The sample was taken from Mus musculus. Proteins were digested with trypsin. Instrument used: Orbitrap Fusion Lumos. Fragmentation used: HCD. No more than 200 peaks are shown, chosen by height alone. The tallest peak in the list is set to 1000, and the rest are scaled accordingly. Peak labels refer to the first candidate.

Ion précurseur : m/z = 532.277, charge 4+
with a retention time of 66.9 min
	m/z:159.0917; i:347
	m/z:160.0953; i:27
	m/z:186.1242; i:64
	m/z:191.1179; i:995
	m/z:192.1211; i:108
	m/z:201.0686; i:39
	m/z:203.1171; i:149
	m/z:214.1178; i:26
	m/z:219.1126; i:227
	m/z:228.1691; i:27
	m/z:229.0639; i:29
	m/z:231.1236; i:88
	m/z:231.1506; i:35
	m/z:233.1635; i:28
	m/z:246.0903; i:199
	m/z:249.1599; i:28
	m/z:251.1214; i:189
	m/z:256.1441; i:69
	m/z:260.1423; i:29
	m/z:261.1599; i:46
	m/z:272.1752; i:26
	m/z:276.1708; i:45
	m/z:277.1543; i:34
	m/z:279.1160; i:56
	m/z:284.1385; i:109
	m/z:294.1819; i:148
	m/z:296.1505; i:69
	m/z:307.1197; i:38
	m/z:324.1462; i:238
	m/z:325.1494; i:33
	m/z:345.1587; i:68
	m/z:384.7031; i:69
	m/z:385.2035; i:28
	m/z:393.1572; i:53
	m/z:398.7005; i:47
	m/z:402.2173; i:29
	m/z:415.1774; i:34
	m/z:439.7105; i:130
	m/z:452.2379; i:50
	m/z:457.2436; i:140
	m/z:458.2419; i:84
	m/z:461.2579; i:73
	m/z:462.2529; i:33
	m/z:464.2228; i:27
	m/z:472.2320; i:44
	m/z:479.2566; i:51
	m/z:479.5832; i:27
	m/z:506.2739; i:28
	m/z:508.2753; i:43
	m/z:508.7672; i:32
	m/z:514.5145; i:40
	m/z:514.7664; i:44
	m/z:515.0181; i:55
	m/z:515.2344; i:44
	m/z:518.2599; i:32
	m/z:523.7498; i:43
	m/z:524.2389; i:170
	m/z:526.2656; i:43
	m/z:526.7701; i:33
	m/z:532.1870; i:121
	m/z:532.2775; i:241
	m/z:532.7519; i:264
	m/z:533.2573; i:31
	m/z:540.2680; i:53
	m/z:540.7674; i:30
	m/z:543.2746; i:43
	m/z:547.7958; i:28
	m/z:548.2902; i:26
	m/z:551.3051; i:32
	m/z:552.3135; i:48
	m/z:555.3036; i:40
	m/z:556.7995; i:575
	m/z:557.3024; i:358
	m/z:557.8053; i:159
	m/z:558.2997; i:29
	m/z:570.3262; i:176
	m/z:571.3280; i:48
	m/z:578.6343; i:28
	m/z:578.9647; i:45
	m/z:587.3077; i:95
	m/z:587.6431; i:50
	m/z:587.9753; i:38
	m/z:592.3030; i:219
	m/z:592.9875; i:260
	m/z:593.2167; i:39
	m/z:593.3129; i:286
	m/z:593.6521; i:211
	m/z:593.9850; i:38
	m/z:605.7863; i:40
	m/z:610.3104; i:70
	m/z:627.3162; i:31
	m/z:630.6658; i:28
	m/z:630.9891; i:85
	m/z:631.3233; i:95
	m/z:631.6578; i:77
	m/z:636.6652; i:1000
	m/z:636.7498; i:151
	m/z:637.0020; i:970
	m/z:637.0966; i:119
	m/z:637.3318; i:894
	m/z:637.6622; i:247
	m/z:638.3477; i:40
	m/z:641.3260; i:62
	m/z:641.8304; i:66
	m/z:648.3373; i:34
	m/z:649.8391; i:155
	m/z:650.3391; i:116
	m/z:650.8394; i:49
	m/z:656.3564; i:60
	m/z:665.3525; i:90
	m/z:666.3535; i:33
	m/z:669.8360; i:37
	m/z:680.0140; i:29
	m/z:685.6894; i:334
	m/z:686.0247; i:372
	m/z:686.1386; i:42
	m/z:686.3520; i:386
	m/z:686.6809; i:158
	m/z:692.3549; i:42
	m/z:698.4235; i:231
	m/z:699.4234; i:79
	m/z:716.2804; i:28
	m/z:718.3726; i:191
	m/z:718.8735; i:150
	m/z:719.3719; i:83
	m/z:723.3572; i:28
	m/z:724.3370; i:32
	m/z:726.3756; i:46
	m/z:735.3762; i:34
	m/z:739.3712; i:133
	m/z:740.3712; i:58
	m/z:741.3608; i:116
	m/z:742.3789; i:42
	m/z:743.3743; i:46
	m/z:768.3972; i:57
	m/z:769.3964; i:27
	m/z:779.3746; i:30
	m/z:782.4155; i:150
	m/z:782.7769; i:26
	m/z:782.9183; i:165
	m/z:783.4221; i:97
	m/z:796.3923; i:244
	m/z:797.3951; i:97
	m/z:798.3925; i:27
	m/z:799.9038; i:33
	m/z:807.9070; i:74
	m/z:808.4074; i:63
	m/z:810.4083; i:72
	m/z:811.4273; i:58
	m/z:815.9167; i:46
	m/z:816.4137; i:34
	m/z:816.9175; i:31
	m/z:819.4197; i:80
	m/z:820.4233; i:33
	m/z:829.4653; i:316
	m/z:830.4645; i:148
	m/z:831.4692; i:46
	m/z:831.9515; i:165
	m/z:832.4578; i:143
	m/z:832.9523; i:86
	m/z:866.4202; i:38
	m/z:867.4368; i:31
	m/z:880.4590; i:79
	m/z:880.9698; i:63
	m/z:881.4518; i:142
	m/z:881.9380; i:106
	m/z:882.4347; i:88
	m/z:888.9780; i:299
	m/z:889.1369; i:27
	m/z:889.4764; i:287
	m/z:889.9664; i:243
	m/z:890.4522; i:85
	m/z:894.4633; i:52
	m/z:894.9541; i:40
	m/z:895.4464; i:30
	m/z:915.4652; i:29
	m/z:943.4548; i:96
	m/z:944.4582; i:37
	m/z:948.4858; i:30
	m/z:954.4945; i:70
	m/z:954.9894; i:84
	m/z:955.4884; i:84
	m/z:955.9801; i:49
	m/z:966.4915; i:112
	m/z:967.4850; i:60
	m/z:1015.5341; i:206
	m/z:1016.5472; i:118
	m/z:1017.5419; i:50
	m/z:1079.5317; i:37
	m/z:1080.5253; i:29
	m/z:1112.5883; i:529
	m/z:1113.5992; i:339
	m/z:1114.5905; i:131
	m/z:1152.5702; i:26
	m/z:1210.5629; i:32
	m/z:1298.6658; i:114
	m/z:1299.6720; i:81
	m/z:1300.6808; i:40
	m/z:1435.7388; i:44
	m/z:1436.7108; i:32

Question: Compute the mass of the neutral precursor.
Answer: Evaluating 4 × (m/z − 1.00728) gives 2125.079 Da.

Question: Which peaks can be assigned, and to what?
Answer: y(2) = 294.1819 | y(3) = 457.2436 | y(4) = 570.3262 | y(5) = 698.4235 | y(6) = 829.4653 | y(6)+++ = 277.1543 | y(7) = 1015.5341 | y(7)++ = 508.2753 | y(8) = 1112.5883 | y(8)++ = 556.7995 | y(9) = 1298.6658 | y(9)++ = 649.8391 | y(10) = 1435.7388 | y(10)++ = 718.3726 | y(10)+++ = 479.2566 | y(11)++ = 782.4155 | y(12)++ = 831.9515 | y(13)++ = 888.9780 | y(13)+++ = 592.9875 | y(14)++ = 954.4945 | y(14)+++ = 636.6652 | y(15)+++ = 685.6894 | y(15)++++ = 514.5145 | b(2) = 219.1126 | y(2)-H2O = 276.1708 | y(8)-NH3++ = 548.2902 | y(9)-NH3++ = 641.3260 | y(13)-NH3++ = 880.4590 | b(7)-H2O = 810.4083 | a(2) = 191.1179 | parent++++ = 532.2775 | int. NV-CO = 186.1242 | int. NV = 214.1178 | int. VK = 228.1691 | int. MN = 246.0903 | int. FM-CO = 251.1214 | int. WP-CO = 256.1441 | int. MK = 260.1423 | int. FM = 279.1160 | int. WP = 284.1385 | int. HW-CO = 296.1505 | int. HW = 324.1462 | int. MNV = 345.1587 | int. FMN = 393.1572 | int. PWM = 415.1774 | int. KHW = 452.2379 | int. PWMK = 543.2746 | int. VKHW = 551.3051 | int. PWMKL = 656.3564 | int. PWMKLY = 819.4197 | imm W = 159.0917 | imm W M+1 = 160.0953 | a(2) M+1 = 192.1211 | int. HW M+1 = 325.1494 | y(15)++++ M+1 = 514.7664 | y(15)++++ M+2 = 515.0181 | y(8)++ M+1 = 557.3024 | y(8)++ M+2 = 557.8053 | y(4) M+1 = 571.3280 | y(14)+++ M+1 = 637.0020 | y(14)+++ M+2 = 637.3318 | y(14)+++ M+3 = 637.6622 | y(9)-NH3++ M+1 = 641.8304 | y(9)++ M+1 = 650.3391 | y(9)++ M+2 = 650.8394 | y(15)+++ M+1 = 686.0247 | y(5) M+1 = 699.4234 | y(10)++ M+1 = 718.8735 | y(10)++ M+2 = 719.3719 | y(11)++ M+1 = 782.9183 | y(11)++ M+2 = 783.4221 | int. PWMKLY M+1 = 820.4233 | y(6) M+1 = 830.4645 | y(6) M+2 = 831.4692 | y(12)++ M+1 = 832.4578 | y(12)++ M+2 = 832.9523 | y(13)++ M+1 = 889.4764 | y(14)++ M+1 = 954.9894 | y(14)++ M+2 = 955.4884 | y(8) M+1 = 1113.5992 | y(9) M+1 = 1299.6720 | y(9) M+2 = 1300.6808

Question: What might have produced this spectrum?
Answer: AFMNVKHWPWMKLYFK
Assignment confidence: 0.99
Other candidates: nothing close